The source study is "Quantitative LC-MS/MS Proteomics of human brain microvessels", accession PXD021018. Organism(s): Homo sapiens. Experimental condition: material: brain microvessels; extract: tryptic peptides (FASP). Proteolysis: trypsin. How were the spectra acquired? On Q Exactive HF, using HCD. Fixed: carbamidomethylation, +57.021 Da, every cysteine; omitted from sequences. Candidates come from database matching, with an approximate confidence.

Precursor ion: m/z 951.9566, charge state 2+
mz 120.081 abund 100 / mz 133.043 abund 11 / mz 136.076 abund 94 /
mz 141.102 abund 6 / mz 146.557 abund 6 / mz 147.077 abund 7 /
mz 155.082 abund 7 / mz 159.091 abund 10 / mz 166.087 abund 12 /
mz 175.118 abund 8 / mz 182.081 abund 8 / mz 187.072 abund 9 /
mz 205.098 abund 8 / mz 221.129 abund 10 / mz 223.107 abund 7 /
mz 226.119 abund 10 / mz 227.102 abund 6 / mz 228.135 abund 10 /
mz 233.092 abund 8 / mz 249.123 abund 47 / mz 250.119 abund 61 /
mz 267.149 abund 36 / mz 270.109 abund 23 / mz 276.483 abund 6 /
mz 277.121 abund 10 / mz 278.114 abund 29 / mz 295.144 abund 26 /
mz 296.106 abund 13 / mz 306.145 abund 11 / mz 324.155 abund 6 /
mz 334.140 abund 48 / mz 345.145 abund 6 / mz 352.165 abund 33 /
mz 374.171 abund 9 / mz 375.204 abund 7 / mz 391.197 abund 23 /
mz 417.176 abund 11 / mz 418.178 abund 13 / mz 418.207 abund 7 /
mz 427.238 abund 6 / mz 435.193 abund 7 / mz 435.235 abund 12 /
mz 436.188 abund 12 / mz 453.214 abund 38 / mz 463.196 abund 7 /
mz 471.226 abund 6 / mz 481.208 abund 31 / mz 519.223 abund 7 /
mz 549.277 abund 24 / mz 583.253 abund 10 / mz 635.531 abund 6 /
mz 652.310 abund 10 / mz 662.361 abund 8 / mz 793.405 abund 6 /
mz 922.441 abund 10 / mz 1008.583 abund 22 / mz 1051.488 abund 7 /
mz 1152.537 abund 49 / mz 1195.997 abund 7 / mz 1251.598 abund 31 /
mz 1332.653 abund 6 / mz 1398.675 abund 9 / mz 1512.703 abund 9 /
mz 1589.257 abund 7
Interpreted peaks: 175.118 -> y1; 435.235 -> y3; 549.277 -> y4; 662.361 -> y5; 793.405 -> y6; 922.441 -> y7; 1051.488 -> y8; 1152.537 -> y9; 1251.598 -> y10; 1398.675 -> y11; 1512.703 -> y12; 278.114 -> b2; 391.197 -> b3; 652.310 -> b5; 418.207 -> y3-NH3; 453.214 -> y7-NH3++; 374.171 -> b3-NH3; 250.119 -> a2; 228.135 -> internal LN; 375.204 -> internal LNF; 120.081 -> imm. F; 136.076 -> imm. Y
Candidate: NYLNFVTEEMINPYR (prob. 0.99)
Calculated mass: 1901.8982 Da
Error: +0.2 ppm
Explained intensity: 51%
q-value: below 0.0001
Peptide ends: one end was not made by the enzyme
Stretches of unproven order: N1-Y2, P13-Y14